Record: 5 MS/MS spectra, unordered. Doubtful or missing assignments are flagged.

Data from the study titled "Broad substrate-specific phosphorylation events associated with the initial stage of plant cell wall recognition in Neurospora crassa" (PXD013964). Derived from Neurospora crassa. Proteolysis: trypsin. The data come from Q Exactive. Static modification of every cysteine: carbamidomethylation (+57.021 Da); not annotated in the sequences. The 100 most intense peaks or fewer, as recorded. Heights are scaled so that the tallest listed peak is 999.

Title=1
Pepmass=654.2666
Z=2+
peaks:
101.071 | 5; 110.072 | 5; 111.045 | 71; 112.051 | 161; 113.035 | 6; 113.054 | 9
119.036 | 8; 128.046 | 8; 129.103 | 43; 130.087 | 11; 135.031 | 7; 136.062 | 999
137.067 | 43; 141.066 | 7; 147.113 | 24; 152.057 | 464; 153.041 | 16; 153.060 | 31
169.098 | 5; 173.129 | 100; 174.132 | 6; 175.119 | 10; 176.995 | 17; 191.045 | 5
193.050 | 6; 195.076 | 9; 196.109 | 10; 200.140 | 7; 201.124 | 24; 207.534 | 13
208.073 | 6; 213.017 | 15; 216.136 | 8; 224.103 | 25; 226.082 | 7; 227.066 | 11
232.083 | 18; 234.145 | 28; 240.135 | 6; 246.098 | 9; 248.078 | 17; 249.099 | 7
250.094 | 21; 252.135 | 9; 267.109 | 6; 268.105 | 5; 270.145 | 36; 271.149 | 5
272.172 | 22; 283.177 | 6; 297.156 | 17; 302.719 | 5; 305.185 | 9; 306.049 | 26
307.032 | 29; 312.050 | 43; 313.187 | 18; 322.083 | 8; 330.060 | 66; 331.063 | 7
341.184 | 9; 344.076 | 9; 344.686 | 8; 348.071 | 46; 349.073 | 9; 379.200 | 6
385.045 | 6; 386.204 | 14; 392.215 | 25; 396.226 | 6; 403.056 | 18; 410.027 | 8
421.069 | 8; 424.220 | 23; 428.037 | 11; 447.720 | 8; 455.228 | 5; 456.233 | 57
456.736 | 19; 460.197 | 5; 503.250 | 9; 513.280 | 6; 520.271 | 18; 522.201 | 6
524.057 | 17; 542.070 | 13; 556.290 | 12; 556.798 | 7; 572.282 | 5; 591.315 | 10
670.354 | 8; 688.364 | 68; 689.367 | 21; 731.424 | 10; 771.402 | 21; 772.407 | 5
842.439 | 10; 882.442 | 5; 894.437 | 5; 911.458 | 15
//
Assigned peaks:
y1+ +K 147.113
y2+ +S 234.145
y3+ +A 305.185
y4+ +S 392.215
y5+ +Q 520.271
y6+ +A 591.315
y7+ +P 688.364
y7++ 344.686
b2+ +SL 201.124
y1-H2O+ 129.103
y1-NH3+ 130.087
y2-H2O+ 216.136
y5-NH3+ 503.250
y7-H2O+ 670.354
y8-H3PO4+ 771.402
y8-H3PO4++ 386.204
y9-H3PO4+ 842.439
b3-H3PO4+ 270.145
b4-H3PO4+ 341.184
b5-H3PO4+ 522.201
a2+ 173.129
Imm-Q 101.071
a2+ isotope 174.132
b3-H3PO4+ isotope 271.149
y7+ isotope 689.367
y8-H3PO4+ isotope 772.407
Putative peptide: SLS[+79.9663]AT[+79.9663]PAQSASK
Estimated confidence: 0.80
Other possibilities: S[+79.9663]LSAT[+79.9663]PAQSASK (0.10)
Organism: Neurospora crassa
Precursor neutral mass: 1306.519 Da

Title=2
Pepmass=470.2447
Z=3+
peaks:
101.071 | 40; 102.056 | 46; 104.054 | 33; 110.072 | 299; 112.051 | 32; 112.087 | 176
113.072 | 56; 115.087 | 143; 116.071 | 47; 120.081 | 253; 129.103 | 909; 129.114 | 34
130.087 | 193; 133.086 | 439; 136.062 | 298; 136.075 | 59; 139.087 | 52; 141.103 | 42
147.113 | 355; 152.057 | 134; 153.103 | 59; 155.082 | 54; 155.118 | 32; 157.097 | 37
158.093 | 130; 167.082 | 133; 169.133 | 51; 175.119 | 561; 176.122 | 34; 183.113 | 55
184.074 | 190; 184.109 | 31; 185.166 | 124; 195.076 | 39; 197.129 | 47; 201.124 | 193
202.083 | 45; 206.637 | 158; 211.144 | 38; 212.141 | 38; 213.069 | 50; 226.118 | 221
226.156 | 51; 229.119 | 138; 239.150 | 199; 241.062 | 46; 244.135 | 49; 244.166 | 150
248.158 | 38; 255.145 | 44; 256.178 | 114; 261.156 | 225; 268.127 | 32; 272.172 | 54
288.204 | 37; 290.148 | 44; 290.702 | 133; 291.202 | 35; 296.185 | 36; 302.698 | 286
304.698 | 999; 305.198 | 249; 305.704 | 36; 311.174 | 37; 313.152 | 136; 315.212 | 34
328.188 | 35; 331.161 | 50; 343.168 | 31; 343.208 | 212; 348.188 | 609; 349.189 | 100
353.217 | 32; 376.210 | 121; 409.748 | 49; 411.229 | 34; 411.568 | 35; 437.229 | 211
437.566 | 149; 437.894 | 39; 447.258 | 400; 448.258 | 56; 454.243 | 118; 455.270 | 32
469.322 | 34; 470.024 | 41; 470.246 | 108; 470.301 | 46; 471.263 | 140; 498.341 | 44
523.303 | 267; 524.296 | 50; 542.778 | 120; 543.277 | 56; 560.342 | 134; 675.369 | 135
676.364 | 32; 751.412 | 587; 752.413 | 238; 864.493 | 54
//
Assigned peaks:
y1+ +K 147.113
y2+ +N 261.156
y3+ +S 348.188
y4+ +V 447.258
y5+ +L 560.342
y6+ +D 675.369
b2+ +VR 256.178
b3+ +S 343.208
y1-H2O+ 129.103
y1-NH3+ 130.087
y3-NH3+ 331.161
b2-NH3+ 239.150
b2-NH3++ 120.081
b5-H3PO4+ 523.303
b7-H3PO4+ 751.412
b7-H3PO4++ 376.210
b8-H3PO4+ 864.493
a3+ 315.212
prec+++ 470.246
internal DLV 328.188
Imm-R-NH3 112.087
Imm-R 129.114
y3+ isotope 349.189
y4+ isotope 448.258
b7-H3PO4+ isotope 752.413
Putative peptide: VRSPT[+79.9663]LDLVSNK
Estimated confidence: 0.80
Other possibilities: VRS[+79.9663]PTLDLVSNK (0.20)
Organism: Neurospora crassa
Precursor neutral mass: 1407.712 Da

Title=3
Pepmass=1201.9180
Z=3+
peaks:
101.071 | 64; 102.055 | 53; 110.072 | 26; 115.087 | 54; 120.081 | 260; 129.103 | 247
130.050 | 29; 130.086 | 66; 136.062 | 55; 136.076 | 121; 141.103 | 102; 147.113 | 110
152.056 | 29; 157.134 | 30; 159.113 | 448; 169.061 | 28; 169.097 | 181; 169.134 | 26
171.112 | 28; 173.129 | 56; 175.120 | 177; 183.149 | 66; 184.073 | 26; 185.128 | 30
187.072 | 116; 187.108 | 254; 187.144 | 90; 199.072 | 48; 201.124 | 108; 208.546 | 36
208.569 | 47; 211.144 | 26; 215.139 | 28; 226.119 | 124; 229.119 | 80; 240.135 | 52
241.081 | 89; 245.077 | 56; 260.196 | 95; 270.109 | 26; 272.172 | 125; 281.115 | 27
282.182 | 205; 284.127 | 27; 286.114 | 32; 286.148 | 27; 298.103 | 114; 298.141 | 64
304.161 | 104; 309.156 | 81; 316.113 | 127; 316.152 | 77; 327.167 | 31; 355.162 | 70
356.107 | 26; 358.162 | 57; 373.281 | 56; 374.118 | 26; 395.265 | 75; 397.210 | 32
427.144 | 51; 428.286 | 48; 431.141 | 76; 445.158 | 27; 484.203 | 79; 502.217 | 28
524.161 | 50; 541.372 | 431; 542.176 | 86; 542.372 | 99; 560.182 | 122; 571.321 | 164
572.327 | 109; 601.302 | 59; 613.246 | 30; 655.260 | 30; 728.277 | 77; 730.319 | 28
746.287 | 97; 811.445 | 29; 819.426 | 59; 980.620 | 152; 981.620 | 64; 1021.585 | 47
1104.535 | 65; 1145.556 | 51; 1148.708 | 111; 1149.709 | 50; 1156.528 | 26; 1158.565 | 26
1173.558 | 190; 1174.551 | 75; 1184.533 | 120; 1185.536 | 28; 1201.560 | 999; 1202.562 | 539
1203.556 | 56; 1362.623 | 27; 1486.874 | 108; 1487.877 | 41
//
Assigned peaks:
y1+ +K 147.113
y2+ +L 260.196
y3+ +L 373.281
y3++ 187.144
y5+ +PA 541.372
y9+ 980.620
y11+ +PA 1148.708
b2+ +SV 187.108
b3+ +E 316.152
b5+ +GE 502.217
b7+ +ED 746.287
y1-H2O+ 129.103
y1-NH3+ 130.086
y15-H3PO4+ 1486.874
b2-H2O+ 169.097
b3-H2O+ 298.141
b4-H2O+ 355.162
b5-H2O+ 484.203
b6-H2O+ 613.246
b7-H2O+ 728.277
a2+ 159.113
internal LPA 282.182
internal EGE-H2O 298.103
internal PQT-H2O 309.156
internal EGE 316.113
internal PQT 327.167
internal EED-H2O 356.107
internal EDI 358.162
internal EED 374.118
internal LPAL 395.265
internal GEED 431.141
internal EGEE 445.158
Imm-Q 101.071
Imm-E 102.055
y5+ isotope 542.372
y9+ isotope 981.620
y11+ isotope 1149.709
y15-H3PO4+ isotope 1487.877
Putative peptide: SVEGEEDIVDVTMGNTGSAKPTAS[+79.9663]PAPQTLPALLK
Estimated confidence: 0.75
Other possibilities: SVEGEEDIVDVTMGNTGSAKPT[+79.9663]ASPAPQTLPALLK (0.10)
Organism: Neurospora crassa
Precursor neutral mass: 3602.732 Da

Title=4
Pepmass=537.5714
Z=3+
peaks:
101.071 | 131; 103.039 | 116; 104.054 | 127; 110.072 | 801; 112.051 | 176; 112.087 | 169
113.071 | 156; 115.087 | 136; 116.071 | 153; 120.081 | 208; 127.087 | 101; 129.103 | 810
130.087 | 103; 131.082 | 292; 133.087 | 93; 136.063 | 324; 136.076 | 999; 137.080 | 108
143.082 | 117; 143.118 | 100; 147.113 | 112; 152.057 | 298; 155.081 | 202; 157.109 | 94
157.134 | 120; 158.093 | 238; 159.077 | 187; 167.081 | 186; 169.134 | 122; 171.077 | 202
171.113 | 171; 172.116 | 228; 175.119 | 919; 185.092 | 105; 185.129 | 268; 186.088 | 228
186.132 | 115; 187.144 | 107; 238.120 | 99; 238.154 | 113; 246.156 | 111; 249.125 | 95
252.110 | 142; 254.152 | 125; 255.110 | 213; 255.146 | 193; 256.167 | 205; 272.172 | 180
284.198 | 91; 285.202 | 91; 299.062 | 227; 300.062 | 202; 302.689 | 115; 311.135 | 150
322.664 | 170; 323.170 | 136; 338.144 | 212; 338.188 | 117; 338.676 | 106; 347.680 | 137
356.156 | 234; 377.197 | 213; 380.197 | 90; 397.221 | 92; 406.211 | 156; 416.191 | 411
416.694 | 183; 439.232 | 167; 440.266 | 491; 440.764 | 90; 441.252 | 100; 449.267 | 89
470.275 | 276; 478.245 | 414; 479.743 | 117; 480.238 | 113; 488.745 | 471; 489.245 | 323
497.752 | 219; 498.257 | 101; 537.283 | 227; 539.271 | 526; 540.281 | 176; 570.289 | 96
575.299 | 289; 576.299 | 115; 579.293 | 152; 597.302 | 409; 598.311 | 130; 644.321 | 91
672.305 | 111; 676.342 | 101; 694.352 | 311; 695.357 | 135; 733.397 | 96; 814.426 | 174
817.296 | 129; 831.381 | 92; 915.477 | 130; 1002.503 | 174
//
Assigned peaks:
y1+ +R 175.119
y2+ +A 246.156
y3+ +M 377.197
y4+ +T 478.245
y5+ +P 575.299
b2+ +AS 159.077
y1-H2O+ 157.109
y1-NH3+ 158.093
y6-H3PO4+ 644.321
y6-H3PO4++ 322.664
y8-H3PO4+ 814.426
y9-H3PO4+ 915.477
y10-H3PO4+ 1002.503
y11-H3PO4++ 570.289
b4-H2O+ 356.156
a2+ 131.082
Imm-M 104.054
Imm-H 110.072
Imm-R-NH3 112.087
y5+ isotope 576.299
Putative peptide: ASTNHSTGLS[+79.9663]PTMAR
Estimated confidence: 0.99
Precursor mass error: +0.2 ppm
Organism: Neurospora crassa
Precursor neutral mass: 1609.692 Da

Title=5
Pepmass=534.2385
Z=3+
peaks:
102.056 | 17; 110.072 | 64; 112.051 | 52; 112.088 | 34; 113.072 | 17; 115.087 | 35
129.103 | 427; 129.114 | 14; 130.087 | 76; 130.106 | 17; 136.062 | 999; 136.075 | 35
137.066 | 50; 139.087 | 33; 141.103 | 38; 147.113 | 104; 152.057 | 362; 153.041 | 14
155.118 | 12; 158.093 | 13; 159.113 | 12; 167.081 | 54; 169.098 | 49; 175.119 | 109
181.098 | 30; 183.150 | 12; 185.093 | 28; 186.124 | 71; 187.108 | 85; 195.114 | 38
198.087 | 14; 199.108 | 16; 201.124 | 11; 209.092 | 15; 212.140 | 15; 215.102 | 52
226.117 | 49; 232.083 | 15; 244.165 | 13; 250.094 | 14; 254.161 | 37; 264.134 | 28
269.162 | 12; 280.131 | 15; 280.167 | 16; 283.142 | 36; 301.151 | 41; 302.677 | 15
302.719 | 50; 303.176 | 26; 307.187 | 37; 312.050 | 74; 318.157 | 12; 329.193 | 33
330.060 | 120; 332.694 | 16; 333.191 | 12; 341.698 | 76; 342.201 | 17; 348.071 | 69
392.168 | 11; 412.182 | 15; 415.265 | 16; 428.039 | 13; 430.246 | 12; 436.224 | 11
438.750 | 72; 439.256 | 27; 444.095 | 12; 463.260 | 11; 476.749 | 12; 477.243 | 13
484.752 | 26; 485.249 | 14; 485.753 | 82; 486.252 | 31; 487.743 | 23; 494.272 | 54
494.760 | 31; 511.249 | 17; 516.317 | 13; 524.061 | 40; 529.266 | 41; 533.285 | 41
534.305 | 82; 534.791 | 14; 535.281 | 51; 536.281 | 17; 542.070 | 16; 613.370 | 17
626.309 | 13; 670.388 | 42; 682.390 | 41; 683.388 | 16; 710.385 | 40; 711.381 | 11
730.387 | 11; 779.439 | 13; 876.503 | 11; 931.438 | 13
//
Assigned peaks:
y1+ +K 147.113
b2+ +GK 186.124
b3+ +D 301.151
b5+ +VE 529.266
b6+ +P 626.309
y1-H2O+ 129.103
y1-NH3+ 130.087
y4-H3PO4+ 415.265
y5-H3PO4+ 516.317
y6-H3PO4+ 613.370
y6-H3PO4++ 307.187
y9-H3PO4++ 487.743
b2-NH3+ 169.098
b3-H2O+ 283.142
b5-H2O+ 511.249
Imm-E 102.056
y1-H2O+ isotope 130.106
Putative peptide: GKDVEPPS[+79.9663]PTAS[+79.9663]KK
Estimated confidence: 0.65
Other possibilities: GKDVEPPS[+79.9663]PT[+79.9663]ASKK (0.25)
Organism: Neurospora crassa
Precursor neutral mass: 1599.694 Da